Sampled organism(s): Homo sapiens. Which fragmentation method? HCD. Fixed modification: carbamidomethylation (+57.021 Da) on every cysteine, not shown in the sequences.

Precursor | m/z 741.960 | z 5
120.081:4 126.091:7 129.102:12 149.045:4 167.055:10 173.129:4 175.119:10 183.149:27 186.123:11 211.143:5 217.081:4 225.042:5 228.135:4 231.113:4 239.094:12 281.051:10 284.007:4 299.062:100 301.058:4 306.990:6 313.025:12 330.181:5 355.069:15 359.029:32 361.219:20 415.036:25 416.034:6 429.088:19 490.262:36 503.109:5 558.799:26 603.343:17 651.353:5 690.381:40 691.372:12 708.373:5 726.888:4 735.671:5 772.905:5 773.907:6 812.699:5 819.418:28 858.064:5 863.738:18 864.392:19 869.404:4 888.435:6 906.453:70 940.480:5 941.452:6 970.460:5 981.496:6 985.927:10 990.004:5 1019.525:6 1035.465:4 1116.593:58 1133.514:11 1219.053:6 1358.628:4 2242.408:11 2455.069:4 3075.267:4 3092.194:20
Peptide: [Acetyl]-GESKCVVRVEECRGPTDCGWGKPISESLESVR
Certainty: good
Runners-up: none close
Modifications: acetylation on the N-terminus; Elemental formula: C153H249N47O54S3; Explained intensity: 38%; Protein match: Sperm acrosome membrane-associated protein 1 (SPACA1, Q9HBV2); Taxon: Homo sapiens; Residues the ladder does not order: G1-C18, G19-W20, G21-K22, S30-V31
What each peak is:
906.453 y8
1116.593 y10
690.381 y6
490.262 y4
819.418 y7
558.799 y10²⁺
361.219 y3
603.343 y5
175.119 y1
888.435 y8-H2O
1019.525 y9
941.452 b8-NH3
772.905 y14²⁺
651.353 y12²⁺